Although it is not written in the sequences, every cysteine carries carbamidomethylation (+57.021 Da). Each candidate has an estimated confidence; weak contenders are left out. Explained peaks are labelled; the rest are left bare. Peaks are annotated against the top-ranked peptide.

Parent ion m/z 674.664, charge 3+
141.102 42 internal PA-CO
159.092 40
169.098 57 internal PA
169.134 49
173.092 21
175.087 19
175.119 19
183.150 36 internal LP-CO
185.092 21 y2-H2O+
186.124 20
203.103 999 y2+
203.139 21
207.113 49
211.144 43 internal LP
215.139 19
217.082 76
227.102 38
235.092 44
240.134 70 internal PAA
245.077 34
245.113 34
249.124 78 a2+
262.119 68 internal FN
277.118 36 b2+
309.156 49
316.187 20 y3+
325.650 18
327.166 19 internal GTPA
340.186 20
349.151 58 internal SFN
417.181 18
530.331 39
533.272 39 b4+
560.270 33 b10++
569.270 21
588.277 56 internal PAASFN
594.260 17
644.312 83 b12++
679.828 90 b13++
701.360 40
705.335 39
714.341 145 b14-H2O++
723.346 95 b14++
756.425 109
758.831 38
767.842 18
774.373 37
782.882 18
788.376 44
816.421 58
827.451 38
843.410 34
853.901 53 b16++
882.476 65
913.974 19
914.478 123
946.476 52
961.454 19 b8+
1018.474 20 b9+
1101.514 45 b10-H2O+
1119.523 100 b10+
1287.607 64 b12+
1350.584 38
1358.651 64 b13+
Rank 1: FEKQGFHSGTPAASFNLPS 99%
Formula: C92H132N24O28; Monoisotopic mass: 2020.9643 Da; Explained intensity: 63%; Backbone bonds with an ion: 10 of 18; Order not shown by the fragments: F1-E2, K3-Q4, G5-S8, P11-A12, F15-N16, P18-S19

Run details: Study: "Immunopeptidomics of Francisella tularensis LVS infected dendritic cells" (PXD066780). The samples were not digested with a protease. Tandem mass spectra were obtained on Q Exactive.